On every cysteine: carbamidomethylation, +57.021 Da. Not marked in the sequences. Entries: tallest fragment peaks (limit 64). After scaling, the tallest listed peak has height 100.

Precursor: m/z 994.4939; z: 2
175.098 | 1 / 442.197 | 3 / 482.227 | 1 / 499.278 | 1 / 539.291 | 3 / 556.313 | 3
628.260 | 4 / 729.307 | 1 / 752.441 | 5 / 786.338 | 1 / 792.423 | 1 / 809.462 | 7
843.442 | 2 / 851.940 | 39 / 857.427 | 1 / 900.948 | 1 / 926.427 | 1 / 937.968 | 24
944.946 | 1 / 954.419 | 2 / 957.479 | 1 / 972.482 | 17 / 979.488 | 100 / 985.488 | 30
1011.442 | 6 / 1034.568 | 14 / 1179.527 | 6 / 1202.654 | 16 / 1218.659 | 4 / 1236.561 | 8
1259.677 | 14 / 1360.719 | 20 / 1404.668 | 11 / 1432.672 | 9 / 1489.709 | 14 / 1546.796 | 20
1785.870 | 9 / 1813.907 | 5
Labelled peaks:
| m/z | ion |
|---|---|
| 442.197 | b(4) |
| 539.291 | y(6)-NH3 |
| 556.313 | y(6) |
| 628.260 | b(6) |
| 729.307 | b(7) |
| 752.441 | y(8) |
| 786.338 | b(8) |
| 792.423 | y(9)-NH3 |
| 809.462 | y(9) |
| 843.442 | y(19)-NH3++ |
| 851.940 | y(19)++ |
| 900.948 | y(20)-NH3++ |
| 926.427 | a(10) |
| 937.968 | y(21)++ |
| 954.419 | b(10) |
| 985.488 | p-H2O++ |
| 1011.442 | b(11) |
| 1034.568 | y(12) |
| 1179.527 | b(13) |
| 1202.654 | y(14) |
| 1236.561 | b(14) |
| 1259.677 | y(15) |
| 1360.719 | y(16) |
| 1404.668 | a(16) |
| 1432.672 | b(16) |
| 1489.709 | b(17) |
| 1546.796 | y(18) |
| 1785.870 | a(21) |
| 1813.907 | b(21) |
ID: [Delta:H(2)C(2)]-SGDRGETGPAGPAGPVGPVGAR (prob. 0.75)
Neutral mass: 1986.973 Da

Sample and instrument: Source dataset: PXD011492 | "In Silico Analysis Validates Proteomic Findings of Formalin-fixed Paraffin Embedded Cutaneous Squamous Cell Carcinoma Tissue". The sample analysed here came from Homo sapiens. Sample conditions: material: skin tissue, formalin-fixed paraffin-embedded, laser-capture microdissected; clinical group: cutaneous squamous cell carcinoma tumor. Digestion of the proteins employed trypsin. The peptides were measured on LTQ Orbitrap.